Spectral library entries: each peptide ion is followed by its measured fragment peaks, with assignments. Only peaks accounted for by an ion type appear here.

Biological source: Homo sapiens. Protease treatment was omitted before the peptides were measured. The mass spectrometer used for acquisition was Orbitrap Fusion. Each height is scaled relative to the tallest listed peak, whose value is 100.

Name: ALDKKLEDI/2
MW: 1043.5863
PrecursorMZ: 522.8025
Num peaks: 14
84.081 2 imm K-NH3
86.096 8 imm L/I
157.133 5 a2
185.128 2 b2
247.129 1 y2
485.309 1 int LDKK
617.351 1 y5
745.446 2 y6
798.473 1 b7
842.462 1 y7-H2O
860.472 7 y7
913.497 3 b8
973.562 2 y8
1044.596 100 precursor
Match confidence: confident, 99%

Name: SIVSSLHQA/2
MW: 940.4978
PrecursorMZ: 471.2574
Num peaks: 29
86.096 16 imm L/I
110.071 18 imm H
159.113 3 int VS-CO
169.097 1 int VS-H2O
173.128 76 a2
187.108 3 int VS
200.103 3 y2-H2O
201.087 2 y2-NH3
201.123 35 b2
218.114 2 y2
251.151 2 int LH
266.125 6 int HQ
300.192 8 b3
338.183 2 int SLH
355.173 12 y3
369.213 1 b4-H2O
379.209 1 int LHQ
387.224 1 b4
425.215 6 int SSLH
466.242 1 int SLHQ
468.257 4 y4
555.289 9 y5
624.311 1 y6-H2O
625.295 2 y6-NH3
642.321 45 y6
723.378 2 y7-H2O
724.366 4 y7-NH3
741.389 100 y7
941.504 26 precursor
Match confidence: confident, 99%

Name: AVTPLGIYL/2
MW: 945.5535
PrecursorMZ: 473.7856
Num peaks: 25
86.095 74 imm L/I
132.102 42 y1
136.076 100 imm Y
143.118 29 a2
171.113 30 b2
183.149 14 int PL-CO
211.144 8 int PL
268.166 27 int PLG
272.161 13 b3
295.166 63 y2
312.192 6 int TPL
334.175 5 int GIY
369.214 15 b4
381.250 12 int PLGI
464.285 7 b5-H2O
465.274 5 y4
482.298 8 b5
539.319 13 b6
544.314 7 int PLGIY
634.392 14 b7-H2O
652.403 66 b7
675.407 25 y6
776.455 27 y7
797.456 15 b8-H2O
815.468 41 b8
Match confidence: probable, 85%
Not ruled out: SALPLGIYL [unlikely, 10%]

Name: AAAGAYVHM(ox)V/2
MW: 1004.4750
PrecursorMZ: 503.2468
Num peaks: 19
110.071 19 imm H
115.086 32 a2
136.076 14 imm Y
143.081 48 b2
200.103 5 int AAG
214.118 9 b3
271.140 6 b4
338.182 14 y3-CH4SO
342.178 10 b5
400.200 7 int YVH
402.181 27 y3
501.250 19 y4
505.242 6 b6
664.313 49 y5
728.373 11 y7-CH4SO
735.350 14 y6
792.372 61 y7
799.410 10 y8-CH4SO
863.407 100 y8
Match confidence: confident, 99%